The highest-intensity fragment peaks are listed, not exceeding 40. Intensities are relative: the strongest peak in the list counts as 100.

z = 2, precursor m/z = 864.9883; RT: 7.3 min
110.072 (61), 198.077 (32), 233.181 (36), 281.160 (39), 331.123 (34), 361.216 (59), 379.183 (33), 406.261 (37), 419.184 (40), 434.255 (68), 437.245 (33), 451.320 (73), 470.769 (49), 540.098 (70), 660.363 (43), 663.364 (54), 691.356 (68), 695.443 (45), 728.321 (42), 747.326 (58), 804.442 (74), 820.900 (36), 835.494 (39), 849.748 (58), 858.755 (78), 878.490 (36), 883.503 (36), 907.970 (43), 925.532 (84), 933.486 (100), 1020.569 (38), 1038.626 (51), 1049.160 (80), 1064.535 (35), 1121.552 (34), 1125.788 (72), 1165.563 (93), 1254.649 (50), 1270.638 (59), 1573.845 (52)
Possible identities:
#1 [+304.2071]-EQELEMTIK[+304.2071]: secure, 99%
Precursor error: -0.2 ppm
Intensity explained: 35%
Backbone bonds with an ion: 7 of 8
Taxon: Homo sapiens
Stretches of unproven order: Q2-E3
Peaks accounted for: y1 = 451.32; y5 = 925.53; y6 = 1038.63; b1 = 434.26; b3 = 691.36; b4 = 804.44; b5 = 933.49; b6 = 1064.54; b7 = 1165.56; a1 = 406.26; a3 = 663.36

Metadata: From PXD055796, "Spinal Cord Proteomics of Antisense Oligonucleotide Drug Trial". The sample was sourced from Homo sapiens. Recorded for this sample: run type: fraction series; material: spinal cord tissue; extract: high-pH reversed-phase peptide fraction; fraction: 62. Proteolysis was carried out with trypsin. Spectra were recorded on Orbitrap Astral using HCD fragmentation.